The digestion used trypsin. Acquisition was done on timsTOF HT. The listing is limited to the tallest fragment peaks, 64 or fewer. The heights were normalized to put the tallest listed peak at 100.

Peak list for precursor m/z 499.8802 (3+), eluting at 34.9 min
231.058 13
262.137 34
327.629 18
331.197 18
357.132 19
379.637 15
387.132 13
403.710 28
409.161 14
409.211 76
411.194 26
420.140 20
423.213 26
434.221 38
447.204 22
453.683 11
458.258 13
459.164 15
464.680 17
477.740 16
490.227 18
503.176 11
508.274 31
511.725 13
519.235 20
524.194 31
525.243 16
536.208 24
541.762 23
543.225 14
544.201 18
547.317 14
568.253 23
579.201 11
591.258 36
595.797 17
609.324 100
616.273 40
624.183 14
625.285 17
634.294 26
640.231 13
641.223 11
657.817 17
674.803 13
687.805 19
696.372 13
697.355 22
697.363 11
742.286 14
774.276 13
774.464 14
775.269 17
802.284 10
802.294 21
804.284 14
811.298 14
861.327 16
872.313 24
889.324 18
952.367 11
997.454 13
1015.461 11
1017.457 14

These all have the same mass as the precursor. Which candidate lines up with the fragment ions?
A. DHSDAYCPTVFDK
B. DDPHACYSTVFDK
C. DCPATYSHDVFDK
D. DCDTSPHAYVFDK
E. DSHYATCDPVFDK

B: DDPHACYSTVFDK. The b and y ions that match come to 5 for A, 9 for B, 4 for C, 3 for D and 3 for E.

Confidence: firm
Identified fragments: 609.32 (y5) | 409.21 (y3) | 262.14 (y2) | 508.27 (y4) | 634.29 (y11^2+) | 536.21 (b5) | 889.32 (b8) | 625.29 (y11-H2O^2+) | 231.06 (b2) | 1015.46 (y9-H2O) | 802.28 (b7)